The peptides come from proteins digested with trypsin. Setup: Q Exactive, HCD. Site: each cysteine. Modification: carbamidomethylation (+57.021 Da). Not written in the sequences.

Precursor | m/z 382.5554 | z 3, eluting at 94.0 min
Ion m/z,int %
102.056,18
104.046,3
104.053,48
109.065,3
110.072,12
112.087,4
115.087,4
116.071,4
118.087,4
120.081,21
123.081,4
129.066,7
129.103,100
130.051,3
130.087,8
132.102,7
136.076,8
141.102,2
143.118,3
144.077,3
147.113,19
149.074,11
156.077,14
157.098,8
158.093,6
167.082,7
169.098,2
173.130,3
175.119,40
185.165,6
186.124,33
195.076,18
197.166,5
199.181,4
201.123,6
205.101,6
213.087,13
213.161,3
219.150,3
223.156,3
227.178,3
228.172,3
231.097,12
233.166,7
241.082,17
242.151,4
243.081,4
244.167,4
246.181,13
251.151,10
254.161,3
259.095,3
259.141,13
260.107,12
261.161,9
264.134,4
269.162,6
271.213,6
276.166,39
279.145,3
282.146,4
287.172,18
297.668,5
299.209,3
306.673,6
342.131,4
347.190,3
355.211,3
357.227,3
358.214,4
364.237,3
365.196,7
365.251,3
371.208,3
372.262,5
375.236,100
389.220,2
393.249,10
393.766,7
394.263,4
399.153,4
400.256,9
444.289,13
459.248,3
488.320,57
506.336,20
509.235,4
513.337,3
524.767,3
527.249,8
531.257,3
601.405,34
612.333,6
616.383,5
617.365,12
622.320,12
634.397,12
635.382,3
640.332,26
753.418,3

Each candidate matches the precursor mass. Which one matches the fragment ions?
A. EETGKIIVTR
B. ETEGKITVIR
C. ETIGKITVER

Candidate A.

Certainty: secure, 99%
Peak annotations: 175.119 is y1, 276.166 is y2, 375.236 is y3, 488.320 is y4, 601.405 is y5, 365.251 is y6++, 393.766 is y7++, 444.289 is y8++, 259.095 is b2, 158.093 is y1-NH3, 259.141 is y2-NH3, 357.227 is y3-H2O, 358.214 is y3-NH3, 241.082 is b2-H2O, 342.131 is b3-H2O, 399.153 is b4-H2O, 527.249 is b5-H2O, 640.332 is b6-H2O, 753.418 is b7-H2O, 102.056 is a1, 231.097 is a2, 269.162 is internal-TGK-H2O, 287.172 is internal-TGK, 299.209 is internal-GKI, 400.256 is internal-TGKI, 112.087 is imm. R-NH3